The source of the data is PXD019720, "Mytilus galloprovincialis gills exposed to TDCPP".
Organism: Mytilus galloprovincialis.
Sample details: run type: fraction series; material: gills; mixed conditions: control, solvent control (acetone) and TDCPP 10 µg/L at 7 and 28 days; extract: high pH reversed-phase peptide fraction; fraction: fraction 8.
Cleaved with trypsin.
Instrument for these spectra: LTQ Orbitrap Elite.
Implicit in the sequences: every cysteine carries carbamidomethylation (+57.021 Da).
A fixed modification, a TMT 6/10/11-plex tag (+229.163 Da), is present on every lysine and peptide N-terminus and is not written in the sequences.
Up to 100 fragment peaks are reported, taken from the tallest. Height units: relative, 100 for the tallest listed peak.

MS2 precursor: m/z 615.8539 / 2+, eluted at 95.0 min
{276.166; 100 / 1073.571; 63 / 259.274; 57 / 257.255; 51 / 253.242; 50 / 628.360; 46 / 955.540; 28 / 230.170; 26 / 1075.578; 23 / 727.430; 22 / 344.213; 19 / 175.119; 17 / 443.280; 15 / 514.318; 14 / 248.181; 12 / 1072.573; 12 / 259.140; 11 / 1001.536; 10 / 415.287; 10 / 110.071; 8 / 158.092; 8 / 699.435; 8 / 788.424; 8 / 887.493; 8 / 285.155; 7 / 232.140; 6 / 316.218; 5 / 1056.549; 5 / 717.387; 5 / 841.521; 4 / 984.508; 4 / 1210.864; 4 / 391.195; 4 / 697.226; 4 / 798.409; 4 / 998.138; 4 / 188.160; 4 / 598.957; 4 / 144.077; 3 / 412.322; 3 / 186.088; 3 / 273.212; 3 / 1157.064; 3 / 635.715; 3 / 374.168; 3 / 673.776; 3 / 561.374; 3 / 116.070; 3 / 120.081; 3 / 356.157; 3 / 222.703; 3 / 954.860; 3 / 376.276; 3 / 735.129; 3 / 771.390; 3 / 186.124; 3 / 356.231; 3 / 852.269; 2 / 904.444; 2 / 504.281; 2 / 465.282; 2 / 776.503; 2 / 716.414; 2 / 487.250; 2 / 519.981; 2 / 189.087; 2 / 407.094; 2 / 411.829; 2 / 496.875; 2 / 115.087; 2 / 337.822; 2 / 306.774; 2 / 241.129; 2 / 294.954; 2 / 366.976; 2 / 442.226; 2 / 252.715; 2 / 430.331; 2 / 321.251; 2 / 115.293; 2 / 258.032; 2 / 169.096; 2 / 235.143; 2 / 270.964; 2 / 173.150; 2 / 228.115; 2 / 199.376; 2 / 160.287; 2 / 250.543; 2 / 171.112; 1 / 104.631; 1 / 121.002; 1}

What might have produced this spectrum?
1. NVANVLDTR: 99%

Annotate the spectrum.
{"y2": 276.166, "b4": 628.360, "b7": 955.540, "intact tag": 230.170, "b5": 727.430, "b1": 344.213, "y1": 175.119, "b2": 443.280, "b3": 514.318, "y2-NH3": 259.140, "a2": 415.287, "y1-NH3": 158.092, "a5": 699.435, "y7": 788.424, "y8": 887.493, "internal-VAN": 285.155, "a1": 316.218, "y6": 717.387, "y3": 391.195, "internal-AN": 186.088, "y3-NH3": 374.168, "y4": 504.281, "y4-NH3": 487.250, "internal-NVLD": 442.226, "internal-VA": 171.112}

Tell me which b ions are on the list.
b1, b2, b3, b4, b5 and b7.